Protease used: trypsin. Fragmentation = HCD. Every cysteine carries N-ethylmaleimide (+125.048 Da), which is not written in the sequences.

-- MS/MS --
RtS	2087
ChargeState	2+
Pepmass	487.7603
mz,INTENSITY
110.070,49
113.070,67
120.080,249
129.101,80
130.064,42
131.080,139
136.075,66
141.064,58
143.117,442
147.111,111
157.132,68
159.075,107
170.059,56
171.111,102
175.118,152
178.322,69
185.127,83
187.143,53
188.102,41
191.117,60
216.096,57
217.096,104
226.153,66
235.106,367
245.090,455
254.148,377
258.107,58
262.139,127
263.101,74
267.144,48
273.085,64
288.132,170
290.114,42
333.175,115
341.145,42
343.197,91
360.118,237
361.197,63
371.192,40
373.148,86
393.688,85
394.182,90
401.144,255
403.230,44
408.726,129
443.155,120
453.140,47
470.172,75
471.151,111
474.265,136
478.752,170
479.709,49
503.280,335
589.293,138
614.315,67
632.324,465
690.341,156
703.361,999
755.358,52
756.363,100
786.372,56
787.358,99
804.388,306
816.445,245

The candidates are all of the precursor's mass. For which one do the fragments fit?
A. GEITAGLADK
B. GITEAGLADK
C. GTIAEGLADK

GTIAEGLADK, option C. Matched ions (b and y): 4 for A, 6 for B and 10 for C.

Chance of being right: 99%
Ions assigned:
147.111	y(1)
262.139	y(2)
333.175	y(3)
503.280	y(5)
632.324	y(6)
703.361	y(7)
816.445	y(8)
408.726	y(8)^2+
159.075	b(2)
343.197	b(4)
129.101	y(1)-H2O
614.315	y(6)-H2O
141.064	b(2)-H2O
254.148	b(3)-H2O
131.080	a(2)
478.752	p-H2O^2+
258.107	internal-AEG
371.192	internal-IAEG